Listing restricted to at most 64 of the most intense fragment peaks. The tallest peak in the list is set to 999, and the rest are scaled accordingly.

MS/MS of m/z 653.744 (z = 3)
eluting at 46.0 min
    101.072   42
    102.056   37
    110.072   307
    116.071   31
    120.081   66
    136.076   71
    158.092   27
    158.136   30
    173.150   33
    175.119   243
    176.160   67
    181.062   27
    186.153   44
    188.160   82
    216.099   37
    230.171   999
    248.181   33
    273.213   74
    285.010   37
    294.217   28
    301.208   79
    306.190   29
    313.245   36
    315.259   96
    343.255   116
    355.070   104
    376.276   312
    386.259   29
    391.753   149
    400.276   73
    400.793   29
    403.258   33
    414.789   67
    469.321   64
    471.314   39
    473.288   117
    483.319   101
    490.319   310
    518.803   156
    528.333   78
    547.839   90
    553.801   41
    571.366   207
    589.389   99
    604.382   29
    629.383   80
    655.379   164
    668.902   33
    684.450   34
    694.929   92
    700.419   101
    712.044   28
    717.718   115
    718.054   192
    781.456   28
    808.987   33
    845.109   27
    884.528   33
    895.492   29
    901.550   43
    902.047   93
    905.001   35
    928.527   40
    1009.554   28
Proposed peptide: (+229.16)-LLDIAEK(+229.16)ENVK(+229.16)
Est. probability: 95%
Other possibilities: none
Chemical formula: C80[13C]12H158N17[15N]3O25
Calculated mass: 1958.2021 Da
Backbone bonds with an ion: 6 of 10
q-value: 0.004
Source protein: Replication factor C subunit 4 (Rfc4, Q99J62)
Residues: 211-221
Taxon: Mus musculus
Residues the ladder does not order: L2-D3, A5-E6, K7-E8, N9-V10
Peak annotations:
m/z 230.171: cleaved tag
m/z 376.276: y(1)
m/z 571.366: b(3)
m/z 343.255: b(1)
m/z 700.419: y(4)-18
m/z 589.389: y(3)
m/z 315.259: a(1)
m/z 694.929: y(8)^2+
m/z 629.383: y(7)-18^2+
m/z 102.056: immonium E
m/z 684.450: b(4)
m/z 884.528: b(6)
m/z 808.987: y(10)^2+

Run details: The sample material stems from Mus musculus. Muscle cryosections lysed in SDS, filter-aided digestion with trypsin, TMT10plex labelling, IPG-IEF pH 3.7-4.9 peptide fractionation; nanoLC C18 with DMSO/formic acid gradient, Q Exactive data-dependent top-5 HCD. Sample details: strain: C57BL/6 background; material: tibialis anterior muscle; health: mixed: healthy and Duchenne muscular dystrophy models; time: 80 weeks of age; multiplexed genotypes: wild type, mdx, mdx52 (3 mice each); fraction: IEF fraction 67. The protein sample was treated with trypsin for digestion. Run on Q Exactive, fragmented with HCD.